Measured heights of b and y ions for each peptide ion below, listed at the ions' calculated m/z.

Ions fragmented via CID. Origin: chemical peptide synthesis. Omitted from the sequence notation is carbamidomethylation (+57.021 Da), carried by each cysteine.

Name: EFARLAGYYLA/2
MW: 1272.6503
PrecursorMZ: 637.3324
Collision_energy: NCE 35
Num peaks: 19
203.139 30 y(2)
277.118 120 b(2)
366.202 170 y(3)
454.735 40 b(8)++
463.758 10 y(8)++
499.277 10 y(9)++
504.257 20 b(4)
529.266 40 y(4)
536.267 390 b(9)++
586.287 70 y(5)
592.809 999 b(10)++
617.341 80 b(5)
657.324 30 y(6)
688.378 130 b(6)
745.399 50 b(7)
770.408 20 y(7)
908.462 450 b(8)
997.547 20 y(9)
1071.526 270 b(9)

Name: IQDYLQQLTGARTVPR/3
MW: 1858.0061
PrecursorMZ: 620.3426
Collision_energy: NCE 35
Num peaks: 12
242.150 40 b(2)
357.177 20 b(3)
378.727 30 y(7)++
429.251 30 y(8)++
485.793 20 y(9)++
520.240 20 b(4)
549.823 50 y(10)++
613.852 40 y(11)++
670.394 60 y(12)++
751.926 80 y(13)++
809.439 999 y(14)++
873.468 60 y(15)++

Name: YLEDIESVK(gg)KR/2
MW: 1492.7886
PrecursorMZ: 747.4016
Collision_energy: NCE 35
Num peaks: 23
277.155 160 b(2)
303.214 90 y(2)
366.230 40 y(5)++
406.197 70 b(3)
430.751 30 y(6)++
487.293 280 y(7)++
521.224 300 b(4)
545.352 829 y(3)
609.328 649 y(9)++
634.308 90 b(5)
644.420 220 y(4)
660.346 10 b(10)++
665.870 290 y(10)++
731.452 729 y(5)
763.351 40 b(6)
850.383 30 b(7)
860.495 999 y(6)
949.451 30 b(8)
973.579 450 y(7)
1088.606 310 y(8)
1191.589 60 b(9)
1217.648 300 y(9)
1319.684 50 b(10)

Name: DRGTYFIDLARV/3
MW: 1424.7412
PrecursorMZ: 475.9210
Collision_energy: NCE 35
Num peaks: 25
173.116 20 y(3)++
229.658 30 y(4)++
274.187 30 y(2)
287.171 50 y(5)++
329.157 30 b(3)
343.713 90 y(6)++
345.224 180 y(3)
370.672 80 b(6)++
417.248 150 y(7)++
427.214 360 b(7)++
430.204 50 b(4)
458.309 999 y(4)
484.727 60 b(8)++
541.269 210 b(9)++
573.336 300 y(5)
576.788 40 b(10)++
577.814 30 y(10)++
593.268 30 b(5)
654.838 280 b(11)++
655.864 130 y(11)++
686.420 80 y(6)
740.336 130 b(6)
833.488 30 y(7)
853.420 30 b(7)
968.447 20 b(8)